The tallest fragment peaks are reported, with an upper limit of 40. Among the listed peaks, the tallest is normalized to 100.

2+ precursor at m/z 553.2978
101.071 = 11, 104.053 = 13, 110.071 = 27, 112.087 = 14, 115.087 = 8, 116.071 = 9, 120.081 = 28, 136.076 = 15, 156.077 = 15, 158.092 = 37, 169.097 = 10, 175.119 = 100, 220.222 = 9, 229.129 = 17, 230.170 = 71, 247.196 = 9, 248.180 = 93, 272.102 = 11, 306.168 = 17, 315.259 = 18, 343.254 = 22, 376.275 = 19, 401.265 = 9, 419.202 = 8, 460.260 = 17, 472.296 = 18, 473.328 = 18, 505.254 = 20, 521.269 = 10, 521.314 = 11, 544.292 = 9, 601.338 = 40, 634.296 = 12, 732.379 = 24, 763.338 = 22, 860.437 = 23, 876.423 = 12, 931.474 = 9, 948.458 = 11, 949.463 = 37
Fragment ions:
y1 +R 175.119
y4 +MQA 505.254
y5 +E 634.296
y6 +E 763.338
b1 +[TMT6plex]-I 343.254
b2 +E 472.296
b3 +E 601.338
b4 +M 732.379
b5 +Q 860.437
b6 +A 931.474
y1-17 158.092
y2-17 229.129
a1 315.259
precursor-18(2+) 544.292
immonium Q 101.071
immonium M 104.053
immonium R-17 112.087
intact tag 230.170
Putative peptide: [TMT6plex]-IEEMQAR [0.99]
Modified residues: a TMT 6/10/11-plex tag on the N-terminus
Calculated monoisotopic mass: 1104.5800 Da
Precursor mass error: +0.9 ppm
Protein: NADH dehydrogenase FAD-containing subunit (E8L03_01905, A0ABX6NAZ2)
Residues: 20-26
Precursor neutral mass: 1104.581 Da
Order not shown by the fragments: none

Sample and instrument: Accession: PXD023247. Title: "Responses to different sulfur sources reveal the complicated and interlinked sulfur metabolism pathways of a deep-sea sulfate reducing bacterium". Sample: Oceanidesulfovibrio marinus. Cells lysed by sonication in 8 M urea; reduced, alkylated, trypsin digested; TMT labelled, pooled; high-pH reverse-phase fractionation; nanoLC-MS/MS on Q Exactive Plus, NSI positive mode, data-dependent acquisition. The sample: run type: fraction series; strain: CS1; material: cells. The digestion used trypsin. The peptide ions were fragmented by HCD; the mass spectrometer was Q Exactive Plus.